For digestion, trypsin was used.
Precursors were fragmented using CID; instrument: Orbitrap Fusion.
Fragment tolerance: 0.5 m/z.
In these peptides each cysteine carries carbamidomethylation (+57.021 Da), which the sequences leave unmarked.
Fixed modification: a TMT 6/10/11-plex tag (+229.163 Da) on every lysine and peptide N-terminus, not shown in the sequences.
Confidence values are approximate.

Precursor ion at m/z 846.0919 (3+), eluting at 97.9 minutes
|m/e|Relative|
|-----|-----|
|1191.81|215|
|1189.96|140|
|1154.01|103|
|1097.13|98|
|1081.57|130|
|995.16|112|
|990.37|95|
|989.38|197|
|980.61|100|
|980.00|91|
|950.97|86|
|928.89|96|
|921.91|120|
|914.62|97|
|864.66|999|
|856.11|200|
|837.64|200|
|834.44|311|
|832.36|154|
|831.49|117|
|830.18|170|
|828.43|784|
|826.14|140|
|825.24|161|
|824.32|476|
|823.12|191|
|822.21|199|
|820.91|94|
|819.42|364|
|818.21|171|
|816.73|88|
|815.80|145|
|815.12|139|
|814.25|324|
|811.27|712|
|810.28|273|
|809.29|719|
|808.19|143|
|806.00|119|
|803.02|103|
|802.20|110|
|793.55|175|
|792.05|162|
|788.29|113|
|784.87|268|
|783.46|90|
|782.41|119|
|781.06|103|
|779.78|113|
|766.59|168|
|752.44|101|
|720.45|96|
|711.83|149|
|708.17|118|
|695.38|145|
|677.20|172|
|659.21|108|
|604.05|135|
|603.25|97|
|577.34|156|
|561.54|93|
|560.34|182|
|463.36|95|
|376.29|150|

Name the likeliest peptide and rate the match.
NLTHNPPSDFSFQNMNSK
Est. probability: 99%
Close rivals: none

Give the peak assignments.
  864.66 y(13) 2+
  809.29 b(5)
  810.28 b(5) iso1
  822.21 y(5)
  677.20 b(4)-H2O or b(10) 2+
  577.34 y(3)
  376.29 y(1)
  815.80 y(12) 2+
  695.38 b(4)
  708.17 y(4)
  980.61 b(15) 2+
  1097.13 y(17) 2+
  603.25 b(9) 2+
  720.45 b(11) 2+
  463.36 y(2)

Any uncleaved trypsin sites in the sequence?
There are none.

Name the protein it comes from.
Serine/threonine-protein kinase 38-like (STK38L, Q9Y2H1), residues 249 to 266.

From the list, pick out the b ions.
b4, b5, b9, b11 and b15.

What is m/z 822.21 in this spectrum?
m/z 822.21 is assigned as y(5), that is, the last 5 residues (NMNSK), charge 1+.